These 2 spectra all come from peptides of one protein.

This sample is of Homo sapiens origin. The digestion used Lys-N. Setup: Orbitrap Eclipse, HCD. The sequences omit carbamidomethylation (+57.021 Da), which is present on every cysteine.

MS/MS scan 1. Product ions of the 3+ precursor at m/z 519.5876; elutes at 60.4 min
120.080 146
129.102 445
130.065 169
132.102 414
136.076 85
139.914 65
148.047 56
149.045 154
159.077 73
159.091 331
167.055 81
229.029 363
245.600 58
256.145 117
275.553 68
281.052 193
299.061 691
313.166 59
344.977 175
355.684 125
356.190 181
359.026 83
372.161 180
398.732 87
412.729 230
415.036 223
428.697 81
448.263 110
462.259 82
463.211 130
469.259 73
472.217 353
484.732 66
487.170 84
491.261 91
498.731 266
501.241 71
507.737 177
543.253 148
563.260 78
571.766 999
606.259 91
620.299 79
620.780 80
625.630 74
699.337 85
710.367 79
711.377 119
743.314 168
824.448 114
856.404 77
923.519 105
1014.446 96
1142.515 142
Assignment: KCTTDHISAAGPWL
Confidence in the match: 0.99
Ion assignments:
y1 132.102
int SA 159.077
immonium W 159.091
b6²⁺ 372.161
b7²⁺ 428.697
b8-H2O²⁺ 463.211
b8²⁺ 472.217
b9-H2O²⁺ 498.731
b9²⁺ 507.737
b10²⁺ 543.253
b11-NH3²⁺ 563.260
b11²⁺ 571.766
b5 606.259
b12²⁺ 620.299
b6 743.314
b7 856.404
b11 1142.515

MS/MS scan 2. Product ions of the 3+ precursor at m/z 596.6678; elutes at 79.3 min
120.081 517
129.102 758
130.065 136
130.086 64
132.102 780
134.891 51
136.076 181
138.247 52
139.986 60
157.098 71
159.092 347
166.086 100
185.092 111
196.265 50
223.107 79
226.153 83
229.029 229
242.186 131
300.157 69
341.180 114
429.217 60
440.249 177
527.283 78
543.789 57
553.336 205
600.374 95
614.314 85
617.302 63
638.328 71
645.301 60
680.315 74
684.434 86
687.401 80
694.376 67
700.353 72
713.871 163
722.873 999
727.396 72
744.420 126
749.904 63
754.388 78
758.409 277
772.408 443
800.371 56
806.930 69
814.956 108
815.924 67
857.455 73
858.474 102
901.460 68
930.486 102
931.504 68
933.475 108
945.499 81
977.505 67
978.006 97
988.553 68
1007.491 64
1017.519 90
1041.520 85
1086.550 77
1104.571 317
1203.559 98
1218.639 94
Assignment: KLTGSLSGWSSPKDVIL
Confidence in the match: 0.99
Ion assignments:
y1 132.102
int SP-CO 157.098
immonium W 159.092
int SP 185.092
int PK 226.153
b2 242.186
int PKD 341.180
int PKDV 440.249
b11-H2O²⁺ 543.789
int PKDVI 553.336
b6 600.374
y6 684.434
b7 687.401
b14-H2O²⁺ 713.871
b14²⁺ 722.873
b8-NH3 727.396
b8 744.420
b15²⁺ 772.408
b10 1017.519
b11-H2O 1086.550
b11 1104.571

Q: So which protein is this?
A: Aconitate hydratase, mitochondrial (ACO2, Q99798).

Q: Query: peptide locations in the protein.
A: KLTGSLSGWSSPKDVIL (233-249), KCTTDHISAAGPWL (591-604).

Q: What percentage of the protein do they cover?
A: Of the 780 residues in the protein, the peptides cover 31, or 4%.